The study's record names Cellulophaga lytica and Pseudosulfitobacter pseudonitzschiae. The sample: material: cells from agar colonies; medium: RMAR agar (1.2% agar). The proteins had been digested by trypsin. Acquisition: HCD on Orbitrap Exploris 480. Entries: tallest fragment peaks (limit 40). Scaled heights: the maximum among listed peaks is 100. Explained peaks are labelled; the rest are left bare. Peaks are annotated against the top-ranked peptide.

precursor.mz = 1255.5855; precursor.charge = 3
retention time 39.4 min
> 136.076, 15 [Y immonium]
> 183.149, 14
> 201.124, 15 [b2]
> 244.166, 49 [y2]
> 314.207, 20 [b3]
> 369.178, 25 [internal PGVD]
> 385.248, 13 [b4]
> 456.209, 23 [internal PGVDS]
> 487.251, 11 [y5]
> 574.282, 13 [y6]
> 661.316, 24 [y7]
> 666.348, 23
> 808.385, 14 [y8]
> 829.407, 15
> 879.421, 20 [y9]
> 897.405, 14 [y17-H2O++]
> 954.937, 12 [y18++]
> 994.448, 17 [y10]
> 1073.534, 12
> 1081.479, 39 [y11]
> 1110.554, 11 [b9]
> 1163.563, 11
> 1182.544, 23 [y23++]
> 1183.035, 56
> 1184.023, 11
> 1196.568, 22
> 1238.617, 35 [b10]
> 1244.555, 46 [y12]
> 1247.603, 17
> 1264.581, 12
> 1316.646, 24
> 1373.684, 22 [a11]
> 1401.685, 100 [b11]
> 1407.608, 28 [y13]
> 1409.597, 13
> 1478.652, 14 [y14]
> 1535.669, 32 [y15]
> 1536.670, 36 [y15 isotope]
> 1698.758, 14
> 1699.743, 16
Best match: SLLAYYNREQYPGVDSPIYGAYYSDAFSSGGEPK
Chance of being right: 0.99
Calculated mass: 3763.7318 Da; Intensity explained: 72%; From protein: DUF2723 domain-containing protein (Celly_1849, F0RCH5); Species: Cellulophaga lytica; Neutral mass: 3763.735 Da; Order not shown by the fragments: S1-L2, Y5-E9, P12-S16, P17-Y19, G30-E32, P33-K34